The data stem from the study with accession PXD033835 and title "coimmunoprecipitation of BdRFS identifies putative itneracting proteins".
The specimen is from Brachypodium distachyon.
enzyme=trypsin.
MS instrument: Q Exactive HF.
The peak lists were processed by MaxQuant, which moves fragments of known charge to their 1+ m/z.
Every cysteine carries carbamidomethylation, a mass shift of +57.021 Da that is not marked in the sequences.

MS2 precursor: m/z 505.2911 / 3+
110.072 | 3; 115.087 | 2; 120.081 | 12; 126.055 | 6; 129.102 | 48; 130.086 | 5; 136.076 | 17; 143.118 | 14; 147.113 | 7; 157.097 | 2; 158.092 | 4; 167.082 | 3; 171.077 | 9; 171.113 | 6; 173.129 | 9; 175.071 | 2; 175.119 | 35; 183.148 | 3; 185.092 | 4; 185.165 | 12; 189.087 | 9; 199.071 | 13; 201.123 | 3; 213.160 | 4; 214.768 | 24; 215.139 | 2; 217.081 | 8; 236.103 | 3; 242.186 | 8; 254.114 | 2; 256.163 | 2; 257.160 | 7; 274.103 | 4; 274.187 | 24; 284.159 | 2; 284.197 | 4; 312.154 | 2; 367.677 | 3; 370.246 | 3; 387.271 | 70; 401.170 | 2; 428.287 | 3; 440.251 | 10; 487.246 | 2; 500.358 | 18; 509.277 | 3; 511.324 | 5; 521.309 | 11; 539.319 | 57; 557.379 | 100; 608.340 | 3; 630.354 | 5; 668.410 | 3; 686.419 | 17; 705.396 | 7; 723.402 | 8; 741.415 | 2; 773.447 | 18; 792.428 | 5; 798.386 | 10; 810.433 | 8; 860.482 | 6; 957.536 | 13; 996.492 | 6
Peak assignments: 175.119 -> y1 | 274.187 -> y2 | 387.271 -> y3 | 500.358 -> y4 | 557.379 -> y5 | 686.419 -> y6 | 773.447 -> y7 | 860.482 -> y8 | 957.536 -> y9 | 217.081 -> b2 | 741.415 -> b7 | 158.092 -> y1-NH3 | 257.160 -> y2-NH3 | 370.246 -> y3-NH3 | 668.410 -> y6-H2O | 199.071 -> b2-H2O | 312.154 -> b3-H2O | 440.251 -> b4-H2O | 539.319 -> b5-H2O | 723.402 -> b7-H2O | 810.433 -> b8-H2O | 996.492 -> b10-H2O | 189.087 -> a2 | 143.118 -> int(GI-CO) | 157.097 -> int(PS-CO) | 167.082 -> int(PS-H2O) | 171.113 -> int(GI) | 173.129 -> int(SL-CO) | 175.071 -> int(SS) | 185.092 -> int(PS) | 185.165 -> int(LV-CO) | 201.123 -> int(SL) | 213.160 -> int(LV) | 242.186 -> int(LK) | 274.103 -> int(SEG) | 284.159 -> int(VPS) | 284.197 -> int(GIL) | 428.287 -> int(SLKV)
Shortlist: {"ESLKVPSSEGILVR": 0.99}
Modifications: none
Formula: C66H116N18O22
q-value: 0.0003
Source protein: PDZ domain-containing protein (LOC100838681, A0A0Q3J471)
Position in protein: 325-338
Precursor neutral mass: 1512.851 Da
Stretches of unproven order: E1-S2, L3-V5